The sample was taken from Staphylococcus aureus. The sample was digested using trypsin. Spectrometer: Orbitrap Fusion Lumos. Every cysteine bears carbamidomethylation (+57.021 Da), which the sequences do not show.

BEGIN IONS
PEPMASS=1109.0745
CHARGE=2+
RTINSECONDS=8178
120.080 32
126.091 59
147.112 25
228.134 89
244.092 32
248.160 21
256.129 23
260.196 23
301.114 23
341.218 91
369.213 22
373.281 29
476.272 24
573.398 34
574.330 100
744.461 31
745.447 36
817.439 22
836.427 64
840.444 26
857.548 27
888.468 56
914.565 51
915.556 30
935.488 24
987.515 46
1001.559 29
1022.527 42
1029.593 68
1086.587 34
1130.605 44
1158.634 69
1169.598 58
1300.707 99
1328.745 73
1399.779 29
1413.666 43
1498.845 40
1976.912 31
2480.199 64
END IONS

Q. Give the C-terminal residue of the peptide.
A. Lysine (K)

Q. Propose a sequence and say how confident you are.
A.
  NEGFQELVK(+42.01)EIANQVLDTK - good

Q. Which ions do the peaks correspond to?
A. [(120.080, "immonium F"), (126.091, "immonium K(ac)-NH3"), (147.112, "y1+"), (244.092, "b2+"), (248.160, "y2+"), (301.114, "b3+"), (341.218, "internal QVL"), (476.272, "y4+"), (817.439, "y7+"), (888.468, "y8+"), (1001.559, "y9+"), (1130.605, "y10+"), (1300.707, "y11+"), (1399.779, "y12+")]

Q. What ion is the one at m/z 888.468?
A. m/z 888.468 is assigned as y8+, that is, the last 8 residues (ANQVLDTK), charge 1+.